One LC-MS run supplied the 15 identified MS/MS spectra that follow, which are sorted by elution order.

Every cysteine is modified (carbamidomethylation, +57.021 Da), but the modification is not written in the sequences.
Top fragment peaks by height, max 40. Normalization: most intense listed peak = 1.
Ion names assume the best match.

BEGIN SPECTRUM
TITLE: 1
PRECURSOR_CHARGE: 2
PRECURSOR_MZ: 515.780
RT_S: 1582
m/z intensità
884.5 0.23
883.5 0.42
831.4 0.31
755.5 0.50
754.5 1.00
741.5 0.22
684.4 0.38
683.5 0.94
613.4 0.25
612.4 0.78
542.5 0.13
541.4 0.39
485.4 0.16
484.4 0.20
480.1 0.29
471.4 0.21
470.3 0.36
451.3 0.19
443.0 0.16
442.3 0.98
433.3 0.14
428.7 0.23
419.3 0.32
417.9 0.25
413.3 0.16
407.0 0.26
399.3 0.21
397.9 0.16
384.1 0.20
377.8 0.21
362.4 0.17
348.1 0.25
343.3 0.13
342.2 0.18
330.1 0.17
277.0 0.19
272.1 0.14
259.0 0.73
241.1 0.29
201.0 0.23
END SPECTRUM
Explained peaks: {"y2": 277.0, "y3-H2O": 330.1, "y3": 348.1, "b9 2+": 377.8, "b4": 399.3, "y4": 419.3, "b10 2+ or a5": 442.3, "b5": 470.3, "b6": 541.4, "b6 isotope": 542.5, "b7": 612.4, "b7 isotope": 613.4, "b8": 683.5, "b8 isotope": 684.4, "b9": 754.5, "b9 isotope": 755.5, "y9": 831.4, "b10": 883.5, "b10 isotope": 884.5}
Candidates:
#1 AKKAAAAAAEE [99%]

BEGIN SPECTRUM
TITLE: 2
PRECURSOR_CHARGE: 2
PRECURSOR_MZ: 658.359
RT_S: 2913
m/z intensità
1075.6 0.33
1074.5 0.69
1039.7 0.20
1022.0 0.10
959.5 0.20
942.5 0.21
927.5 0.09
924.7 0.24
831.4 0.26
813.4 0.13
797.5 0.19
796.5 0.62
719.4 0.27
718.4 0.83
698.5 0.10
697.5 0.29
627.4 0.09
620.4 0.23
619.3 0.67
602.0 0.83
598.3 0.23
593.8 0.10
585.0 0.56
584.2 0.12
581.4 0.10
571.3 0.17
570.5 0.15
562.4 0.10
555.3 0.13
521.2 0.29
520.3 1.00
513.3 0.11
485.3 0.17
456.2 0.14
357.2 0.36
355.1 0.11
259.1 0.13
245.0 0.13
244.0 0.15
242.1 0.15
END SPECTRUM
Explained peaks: {"b2": 242.1, "y2-H2O": 259.1, "b3": 357.2, "b4": 485.3, "y4": 520.3, "y4 isotope": 521.2, "b5-NH3": 581.4, "b10 2+": 585.0, "b5": 598.3, "y10 2+": 602.0, "y5": 619.3, "y5 isotope": 620.4, "b6": 697.5, "b6 isotope": 698.5, "y6": 718.4, "y6 isotope": 719.4, "b7": 796.5, "b7 isotope": 797.5, "y7-H2O": 813.4, "y7": 831.4, "b8": 924.7, "y8-NH3": 942.5, "y8": 959.5, "b9": 1039.7, "y9": 1074.5, "y9 isotope": 1075.6}
Candidates:
#1 IKDQIVVKDEE [99%]

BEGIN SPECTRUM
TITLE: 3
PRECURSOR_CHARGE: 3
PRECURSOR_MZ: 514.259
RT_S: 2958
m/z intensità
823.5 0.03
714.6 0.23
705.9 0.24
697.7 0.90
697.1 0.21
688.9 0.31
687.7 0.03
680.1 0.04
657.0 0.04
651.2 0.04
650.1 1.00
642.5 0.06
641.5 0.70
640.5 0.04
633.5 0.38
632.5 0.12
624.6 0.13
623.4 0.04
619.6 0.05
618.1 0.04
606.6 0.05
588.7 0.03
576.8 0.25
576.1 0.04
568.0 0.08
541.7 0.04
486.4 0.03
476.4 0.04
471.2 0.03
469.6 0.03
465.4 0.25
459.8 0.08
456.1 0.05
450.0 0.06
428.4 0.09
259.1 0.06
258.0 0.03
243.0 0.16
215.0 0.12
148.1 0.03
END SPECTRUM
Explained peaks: {"y1": 148.1, "a2": 215.0, "b2": 243.0, "y2-H2O": 258.0, "y2-NH3": 259.1, "y7 2+": 428.4, "b12 3+": 465.4, "b10 2+": 576.8, "y10 2+": 606.6, "b11-H2O 2+": 624.6, "b11 2+": 633.5, "y11 2+": 650.1, "b12 2+": 697.7, "y12 2+": 714.6}
Candidates:
#1 IESLKDSNHQLQE [99%]

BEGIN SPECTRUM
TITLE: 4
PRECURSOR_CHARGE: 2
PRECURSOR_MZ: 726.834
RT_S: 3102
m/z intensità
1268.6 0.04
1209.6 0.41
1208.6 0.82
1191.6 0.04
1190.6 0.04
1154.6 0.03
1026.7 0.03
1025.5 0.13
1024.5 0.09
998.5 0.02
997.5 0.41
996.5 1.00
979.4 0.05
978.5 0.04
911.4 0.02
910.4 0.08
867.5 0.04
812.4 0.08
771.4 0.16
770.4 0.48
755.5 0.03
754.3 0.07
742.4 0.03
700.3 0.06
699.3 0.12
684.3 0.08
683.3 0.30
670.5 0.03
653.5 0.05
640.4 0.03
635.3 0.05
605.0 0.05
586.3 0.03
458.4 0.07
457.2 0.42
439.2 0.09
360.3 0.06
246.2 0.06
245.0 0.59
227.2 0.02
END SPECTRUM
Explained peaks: {"y2-H2O": 227.2, "y2": 245.0, "y3": 360.3, "y4-H2O": 439.2, "y4": 457.2, "y4 isotope": 458.4, "y5": 586.3, "y12 2+": 670.5, "y6": 683.3, "y6 isotope": 684.3, "b6": 699.3, "b6 isotope": 700.3, "a7": 742.4, "y7": 754.3, "b7": 770.4, "b7 isotope": 771.4, "b8": 867.5, "y8": 910.4, "y8 isotope": 911.4, "b9-H2O": 978.5, "b9-NH3": 979.4, "b9": 996.5, "b9 isotope": 997.5, "y9": 1025.5, "y9 isotope": 1026.7, "y10": 1154.6, "b11-H2O": 1190.6, "b11-NH3": 1191.6, "b11": 1208.6, "b11 isotope": 1209.6, "y11": 1268.6}
Candidates:
#1 IANEDRAPEPDPE [99%]

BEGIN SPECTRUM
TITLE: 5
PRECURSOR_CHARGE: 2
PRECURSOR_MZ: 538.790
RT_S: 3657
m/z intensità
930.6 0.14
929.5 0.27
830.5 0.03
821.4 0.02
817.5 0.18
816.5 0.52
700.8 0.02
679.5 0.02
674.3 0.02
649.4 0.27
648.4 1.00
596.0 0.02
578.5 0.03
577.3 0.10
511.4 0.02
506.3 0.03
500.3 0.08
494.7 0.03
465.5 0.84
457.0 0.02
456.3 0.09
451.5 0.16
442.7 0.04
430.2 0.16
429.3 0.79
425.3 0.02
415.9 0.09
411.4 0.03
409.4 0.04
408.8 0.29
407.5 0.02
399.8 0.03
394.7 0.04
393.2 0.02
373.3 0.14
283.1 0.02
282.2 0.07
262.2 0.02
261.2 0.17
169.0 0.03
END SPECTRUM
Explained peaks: {"y2": 261.2, "b7 2+": 373.3, "b8 2+": 408.8, "y4-H2O": 411.4, "y4": 429.3, "y4 isotope": 430.2, "b9-H2O 2+": 456.3, "b9 2+": 465.5, "y5": 500.3, "b4": 506.3, "b5": 577.3, "b6": 648.4, "b6 isotope": 649.4, "b8": 816.5, "b8 isotope": 817.5, "y8": 821.4, "b9": 929.5, "b9 isotope": 930.6}
Candidates:
#1 VRYSAAPALE [99%]

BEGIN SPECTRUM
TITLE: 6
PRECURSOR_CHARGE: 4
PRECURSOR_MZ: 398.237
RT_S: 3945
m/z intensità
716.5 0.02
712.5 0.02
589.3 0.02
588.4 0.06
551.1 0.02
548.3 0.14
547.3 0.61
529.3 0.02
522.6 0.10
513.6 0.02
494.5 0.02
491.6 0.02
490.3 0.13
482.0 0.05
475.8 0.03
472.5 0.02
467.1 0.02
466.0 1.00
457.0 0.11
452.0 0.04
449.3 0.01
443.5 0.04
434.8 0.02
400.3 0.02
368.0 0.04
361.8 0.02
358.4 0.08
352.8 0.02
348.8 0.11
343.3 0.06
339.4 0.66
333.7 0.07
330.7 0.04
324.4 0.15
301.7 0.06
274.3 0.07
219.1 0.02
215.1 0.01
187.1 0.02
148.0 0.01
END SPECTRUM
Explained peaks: {"y5 2+": 274.3, "y6 2+": 330.7, "b9 3+": 348.8, "b8-H2O 2+": 457.0, "b8 2+": 466.0, "y4": 490.3, "b9 2+": 522.6, "y5-H2O": 529.3, "y5": 547.3, "y5 isotope": 548.3, "b5": 588.4, "b5 isotope": 589.3}
Candidates:
#1 FAKQLKTILGDKVE [99%]

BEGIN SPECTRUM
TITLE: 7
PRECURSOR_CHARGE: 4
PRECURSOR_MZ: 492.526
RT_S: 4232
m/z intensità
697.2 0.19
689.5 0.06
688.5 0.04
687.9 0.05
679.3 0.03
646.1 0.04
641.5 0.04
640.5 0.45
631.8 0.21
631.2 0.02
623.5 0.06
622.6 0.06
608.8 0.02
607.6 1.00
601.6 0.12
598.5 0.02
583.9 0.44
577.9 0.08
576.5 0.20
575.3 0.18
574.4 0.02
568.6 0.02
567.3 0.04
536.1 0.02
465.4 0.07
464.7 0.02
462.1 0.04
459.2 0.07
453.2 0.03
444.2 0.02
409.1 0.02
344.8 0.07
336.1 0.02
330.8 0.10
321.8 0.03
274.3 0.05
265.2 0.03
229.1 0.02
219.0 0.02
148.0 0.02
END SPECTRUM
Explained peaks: {"y2": 219.0, "b5": 575.3, "y10 2+": 576.5, "b15-H2O 3+": 577.9, "b15 3+": 583.9, "b16 3+": 607.6, "y11-NH3 2+ or y11-H2O 2+": 631.8, "y11 2+": 640.5, "b6": 688.5, "y12 2+": 697.2}
Candidates:
#1 ARFSILQTQLRHTPVAE [90%]

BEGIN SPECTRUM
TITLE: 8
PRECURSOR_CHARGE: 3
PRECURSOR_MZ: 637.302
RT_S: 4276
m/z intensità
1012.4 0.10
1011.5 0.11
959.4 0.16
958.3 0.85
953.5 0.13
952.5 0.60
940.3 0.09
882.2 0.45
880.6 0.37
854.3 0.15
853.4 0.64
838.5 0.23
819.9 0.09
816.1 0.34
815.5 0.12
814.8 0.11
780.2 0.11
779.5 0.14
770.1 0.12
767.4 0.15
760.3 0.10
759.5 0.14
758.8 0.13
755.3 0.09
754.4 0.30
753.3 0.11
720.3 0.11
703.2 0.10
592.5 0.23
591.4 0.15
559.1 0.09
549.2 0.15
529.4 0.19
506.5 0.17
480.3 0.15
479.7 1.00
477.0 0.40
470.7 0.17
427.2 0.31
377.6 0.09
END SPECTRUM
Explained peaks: {"b6 2+": 377.6, "b7 2+": 427.2, "y9-H2O 2+": 470.7, "b8 2+": 477.0, "y9 2+": 479.7, "y10 2+": 529.4, "b5": 591.4, "b6": 754.4, "b6 isotope": 755.3, "y14 2+": 767.4, "b15 2+": 838.5, "b7": 853.4, "b7 isotope": 854.3, "b16 2+": 882.2, "y9-H2O": 940.3, "b8": 952.5, "b8 isotope": 953.5, "y9": 958.3, "y9 isotope": 959.4}
Candidates:
#1 RGYTLYVVPSEDAHSSE [90%]

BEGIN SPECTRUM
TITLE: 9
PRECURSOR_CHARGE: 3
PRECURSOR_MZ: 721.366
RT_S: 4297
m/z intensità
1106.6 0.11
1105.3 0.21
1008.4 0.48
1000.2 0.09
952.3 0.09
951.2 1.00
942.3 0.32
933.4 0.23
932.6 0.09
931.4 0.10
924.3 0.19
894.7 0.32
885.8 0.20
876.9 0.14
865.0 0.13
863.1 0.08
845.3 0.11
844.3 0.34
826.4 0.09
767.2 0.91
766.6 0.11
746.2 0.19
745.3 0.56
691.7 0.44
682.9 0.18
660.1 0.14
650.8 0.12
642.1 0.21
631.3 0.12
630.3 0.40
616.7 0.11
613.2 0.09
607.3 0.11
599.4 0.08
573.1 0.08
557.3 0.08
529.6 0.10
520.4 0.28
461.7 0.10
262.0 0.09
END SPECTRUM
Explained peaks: {"y2": 262.0, "b11-H2O 2+": 520.4, "b11 2+": 529.6, "b12 2+": 573.1, "b13-H2O 2+": 607.3, "y6-NH3": 613.2, "b13 2+": 616.7, "y6": 630.3, "y6 isotope": 631.3, "b14-H2O 2+": 650.8, "b14 2+": 660.1, "y7": 745.3, "y7 isotope": 746.2, "b16 2+": 767.2, "y8-H2O": 826.4, "y8": 844.3, "y8 isotope": 845.3, "b19 2+": 894.7, "y9": 931.4, "b20 2+": 951.2, "b21 2+": 1008.4, "y11": 1105.3}
Candidates:
#1 ISTKAPASTTVSSSVDPGTINE [90%]

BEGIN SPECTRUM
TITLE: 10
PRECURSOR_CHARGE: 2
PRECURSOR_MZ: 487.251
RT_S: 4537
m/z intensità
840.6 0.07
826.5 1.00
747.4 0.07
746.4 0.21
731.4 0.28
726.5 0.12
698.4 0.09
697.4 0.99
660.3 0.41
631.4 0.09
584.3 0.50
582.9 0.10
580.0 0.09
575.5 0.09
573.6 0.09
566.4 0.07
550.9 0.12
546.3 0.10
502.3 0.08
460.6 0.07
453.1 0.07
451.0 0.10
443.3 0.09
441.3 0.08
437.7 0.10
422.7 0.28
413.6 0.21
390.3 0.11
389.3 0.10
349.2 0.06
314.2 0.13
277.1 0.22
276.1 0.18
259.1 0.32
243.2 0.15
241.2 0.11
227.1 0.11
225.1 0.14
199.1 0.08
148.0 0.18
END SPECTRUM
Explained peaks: {"y1": 148.0, "b2-H2O": 225.1, "b2": 243.2, "y2-H2O": 259.1, "y2": 277.1, "b3": 314.2, "b6 2+": 349.2, "y3": 390.3, "y7 2+": 422.7, "y4": 546.3, "b5-H2O": 566.4, "b5": 584.3, "y5": 660.3, "b6": 697.4, "b6 isotope": 698.4, "y6": 731.4, "b7": 826.5}
Candidates:
#1 [+42.0106]-SLANRIEE [99%]

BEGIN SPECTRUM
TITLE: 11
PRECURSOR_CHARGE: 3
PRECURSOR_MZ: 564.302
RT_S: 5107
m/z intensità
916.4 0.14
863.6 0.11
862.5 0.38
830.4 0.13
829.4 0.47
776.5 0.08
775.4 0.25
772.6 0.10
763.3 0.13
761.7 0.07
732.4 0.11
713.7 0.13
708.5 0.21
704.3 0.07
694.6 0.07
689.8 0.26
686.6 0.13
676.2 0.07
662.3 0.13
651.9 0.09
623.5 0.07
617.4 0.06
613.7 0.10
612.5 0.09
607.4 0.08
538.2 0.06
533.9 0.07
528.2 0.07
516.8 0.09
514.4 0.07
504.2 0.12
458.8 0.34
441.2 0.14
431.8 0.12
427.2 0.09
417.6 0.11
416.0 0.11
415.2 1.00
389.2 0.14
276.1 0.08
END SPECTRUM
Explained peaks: {"y2": 276.1, "y3": 389.2, "y7 2+": 415.2, "b8 2+": 431.8, "y8 2+": 458.8, "y4": 504.2, "y5": 617.4, "b12 2+": 651.9, "b6": 662.3, "b13 2+": 708.5, "y6": 732.4, "b14 2+": 772.6, "b7": 775.4, "b7 isotope": 776.5, "y7": 829.4, "y7 isotope": 830.4, "b8": 862.5, "b8 isotope": 863.6, "y8": 916.4}
Candidates:
#1 GKYVVDISPDIDIKE [99%]

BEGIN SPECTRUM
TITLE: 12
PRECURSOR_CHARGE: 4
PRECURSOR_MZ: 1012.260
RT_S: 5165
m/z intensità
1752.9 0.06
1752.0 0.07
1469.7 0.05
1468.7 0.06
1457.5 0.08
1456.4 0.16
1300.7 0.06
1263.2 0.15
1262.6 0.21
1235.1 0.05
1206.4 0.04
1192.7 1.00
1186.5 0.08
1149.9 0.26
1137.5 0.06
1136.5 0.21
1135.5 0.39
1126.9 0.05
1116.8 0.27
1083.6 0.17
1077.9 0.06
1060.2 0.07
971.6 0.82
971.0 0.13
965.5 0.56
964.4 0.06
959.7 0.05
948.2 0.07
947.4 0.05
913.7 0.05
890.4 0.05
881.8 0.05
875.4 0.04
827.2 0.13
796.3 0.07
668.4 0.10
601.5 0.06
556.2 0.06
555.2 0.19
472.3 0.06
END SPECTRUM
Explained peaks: {"y4": 472.3, "b14 2+": 827.2, "b15 2+": 875.4, "b24 3+": 890.4, "b27-H2O 3+ or b27-NH3 3+": 965.5, "b27 3+": 971.6, "b31 3+": 1083.6, "y11": 1135.5, "y11 isotope": 1136.5, "b34-H2O 3+": 1186.5, "b34 3+": 1192.7, "y12": 1206.4, "b36 3+": 1262.6, "b27 2+ or b12": 1456.4}
Candidates:
#1 YCKYLTKEDPSAPVPKQFQSGGSVATAPPAAVVEPINE [90%]

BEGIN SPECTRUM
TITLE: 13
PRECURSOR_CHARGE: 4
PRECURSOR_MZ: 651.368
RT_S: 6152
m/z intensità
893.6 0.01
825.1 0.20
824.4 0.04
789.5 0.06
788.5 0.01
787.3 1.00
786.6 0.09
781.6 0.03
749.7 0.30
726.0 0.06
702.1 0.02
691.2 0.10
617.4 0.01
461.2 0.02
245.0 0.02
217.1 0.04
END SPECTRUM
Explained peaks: {"a2": 217.1, "b2": 245.0, "y13 2+": 691.2, "y20 3+": 702.1, "y24 3+": 824.4, "y8": 893.6}
Candidates:
#1 MLIAAMGPKIPVPAYGVGTALFKKE [90%]

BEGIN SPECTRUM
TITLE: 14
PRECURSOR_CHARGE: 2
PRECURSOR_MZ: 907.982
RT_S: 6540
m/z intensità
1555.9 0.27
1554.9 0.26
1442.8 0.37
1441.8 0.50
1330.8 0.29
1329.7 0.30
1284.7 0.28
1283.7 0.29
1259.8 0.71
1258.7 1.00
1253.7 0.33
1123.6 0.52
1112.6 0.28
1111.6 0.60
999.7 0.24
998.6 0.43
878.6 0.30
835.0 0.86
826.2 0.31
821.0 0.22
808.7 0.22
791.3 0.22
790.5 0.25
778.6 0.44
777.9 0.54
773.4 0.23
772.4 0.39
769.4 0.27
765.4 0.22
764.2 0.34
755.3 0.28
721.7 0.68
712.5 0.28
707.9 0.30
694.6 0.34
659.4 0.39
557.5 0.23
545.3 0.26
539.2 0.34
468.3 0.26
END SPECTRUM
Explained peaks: {"b5-H2O": 468.3, "b6": 557.5, "b14 2+": 721.7, "b15 2+": 777.9, "b9-H2O": 878.6, "b11": 1123.6, "y11": 1258.7, "y11 isotope": 1259.8, "b12": 1283.7, "b12 isotope": 1284.7, "y12": 1329.7, "y12 isotope": 1330.8, "b14": 1441.8, "b14 isotope": 1442.8, "b15": 1554.9, "b15 isotope": 1555.9}
Candidates:
#1 LLGSDAPLEKVCSALLE [90%]

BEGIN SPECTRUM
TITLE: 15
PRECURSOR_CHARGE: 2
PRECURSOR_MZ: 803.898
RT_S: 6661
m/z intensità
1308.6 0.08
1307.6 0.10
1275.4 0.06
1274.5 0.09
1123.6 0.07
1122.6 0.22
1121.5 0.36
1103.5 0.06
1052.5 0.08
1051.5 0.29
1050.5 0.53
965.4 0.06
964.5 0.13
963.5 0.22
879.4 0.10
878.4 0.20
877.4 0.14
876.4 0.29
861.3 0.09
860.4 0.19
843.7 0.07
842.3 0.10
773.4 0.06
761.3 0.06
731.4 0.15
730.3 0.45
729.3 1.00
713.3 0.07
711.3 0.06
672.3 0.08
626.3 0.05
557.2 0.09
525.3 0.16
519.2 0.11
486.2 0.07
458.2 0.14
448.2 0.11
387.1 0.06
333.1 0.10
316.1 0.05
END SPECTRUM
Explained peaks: {"y2-NH3": 316.1, "y2": 333.1, "y3": 448.2, "a4": 458.2, "b4": 486.2, "y4": 519.2, "b5": 557.2, "b6-H2O": 626.3, "y6-H2O": 711.3, "b7-H2O": 713.3, "y6": 729.3, "y6 isotope": 730.3, "b8-H2O": 860.4, "b8-H2O isotope": 861.3, "y7": 876.4, "y7 isotope": 877.4, "b8": 878.4, "b8 isotope": 879.4, "y8": 963.5, "y8 isotope": 964.5, "y9": 1050.5, "y9 isotope": 1051.5, "y10-H2O": 1103.5, "y10": 1121.5, "y10 isotope": 1122.6, "b12": 1274.5, "b12 isotope": 1275.4, "y11": 1307.6, "y11 isotope": 1308.6}
Candidates:
#1 VAEWASSFPLADKW [99%]

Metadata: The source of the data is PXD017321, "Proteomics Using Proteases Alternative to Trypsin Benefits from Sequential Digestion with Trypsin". The biological source of the sample is Schizosaccharomyces pombe OY26. Recorded for this sample: strain: oy26; material: whole cell lysate; extract: in-gel digest with GluC. Enzymatic digestion was performed using Glu-C. Fragmentation was carried out by CID, with LTQ Orbitrap Elite as the instrument. Fragment tolerance: 0.5 m/z.